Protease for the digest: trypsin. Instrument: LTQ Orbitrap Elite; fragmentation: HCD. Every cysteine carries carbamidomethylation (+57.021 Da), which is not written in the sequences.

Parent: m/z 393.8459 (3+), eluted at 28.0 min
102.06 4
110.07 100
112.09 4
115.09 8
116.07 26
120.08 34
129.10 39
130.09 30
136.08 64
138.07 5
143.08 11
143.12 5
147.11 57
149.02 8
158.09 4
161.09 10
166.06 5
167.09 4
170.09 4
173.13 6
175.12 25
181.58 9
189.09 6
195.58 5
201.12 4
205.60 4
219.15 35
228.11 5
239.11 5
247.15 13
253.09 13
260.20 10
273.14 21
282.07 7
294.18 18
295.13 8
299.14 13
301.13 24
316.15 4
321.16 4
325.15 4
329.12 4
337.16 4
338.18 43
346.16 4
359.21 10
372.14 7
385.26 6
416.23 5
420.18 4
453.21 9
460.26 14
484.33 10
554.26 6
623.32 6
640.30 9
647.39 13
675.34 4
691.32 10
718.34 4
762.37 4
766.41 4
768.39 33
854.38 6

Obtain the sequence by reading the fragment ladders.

A precursor at m/z 393.8459 with charge 3+ means a neutral mass of 1178.516 Da.

Reading the y ions from the C-terminus, with water plus a proton (19.018) as the start:
y1 175.12: +156.10 = R
y2 338.18: +163.06 = Y
y3 453.21: +115.03 = D
y4 554.26: +101.05 = T
y5 691.32: +137.06 = H
y6 854.38: +163.06 = Y
From the end of the y ladder to the whole peptide (MH+): 325.14 = residues left unassigned

Result: <gap 325.14>YHTDYR, incomplete where a mass is shown.

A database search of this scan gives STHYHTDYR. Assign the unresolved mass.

STH weighs 325.139, for the gap of 325.14.
Peptide mass: 1178.510 Da (calculated).

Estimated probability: 99%
What each peak is: y1 +R (175.12); y2 +Y (338.18); y3 +D (453.21); y4 +T (554.26); y5 +H (691.32); y5^2+ (346.16); y6 +Y (854.38); b2 +ST (189.09); y1-NH3 (158.09); y2-NH3 (321.16); y5-H2O^2+ (337.16); a2 (161.09); imm H (110.07); imm R-NH3 (112.09); imm Y (136.08)